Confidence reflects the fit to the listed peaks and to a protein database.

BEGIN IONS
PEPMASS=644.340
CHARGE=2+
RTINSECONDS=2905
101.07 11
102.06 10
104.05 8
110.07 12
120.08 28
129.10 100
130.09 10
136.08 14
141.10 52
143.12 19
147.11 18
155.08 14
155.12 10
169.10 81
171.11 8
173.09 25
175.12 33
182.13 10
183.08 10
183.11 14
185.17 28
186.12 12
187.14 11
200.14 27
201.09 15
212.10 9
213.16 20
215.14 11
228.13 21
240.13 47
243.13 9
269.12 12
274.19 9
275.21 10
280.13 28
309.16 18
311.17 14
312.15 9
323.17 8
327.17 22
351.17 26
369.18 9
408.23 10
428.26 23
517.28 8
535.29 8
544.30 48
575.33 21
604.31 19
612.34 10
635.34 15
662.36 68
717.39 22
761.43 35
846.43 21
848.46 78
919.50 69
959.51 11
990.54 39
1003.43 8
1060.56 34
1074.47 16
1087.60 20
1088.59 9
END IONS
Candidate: EAPAASVSFGPVR
Confidence: secure, 99%
Alternatives: none in contention
Modified residues: none
Bonds covered: 10 of 12
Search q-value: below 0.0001
Source protein: GmrSD restriction endonucleases N-terminal domain-containing protein (MXAN_0098, Q1DG42)
Taxon: Myxococcus xanthus
Order not shown by the fragments: E1-A2, G10-P11
Assignments: 169.10 [int. AP]; 848.46 [y8]; 919.50 [y9]; 662.36 [y6]; 141.10 [int. AP-28]; 544.30 [y11^2]; 240.13 [int. APA]; 990.54 [y10]; 761.43 [y7]; 175.12 [y1]; 280.13 [b3-18]; 120.08 [immonium F]; 351.17 [b4-18]; 173.09 [a2]; 428.26 [y4]; 327.17 [int. PAAS]; 575.33 [y5]; 1087.60 [y11]; 201.09 [b2]; 311.17 [int. APAA]; 155.08 [int. GP]; 102.06 [a1]; 183.08 [b2-18]; 274.19 [y2]; 369.18 [b4]; 535.29 [y11-18^2]; 323.17 [y6-17^2]

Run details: The origin of the sample is Myxococcus xanthus DK 1622. The sample: strain: DK1622 derivative. The digesting enzyme was trypsin. Measured on Q Exactive.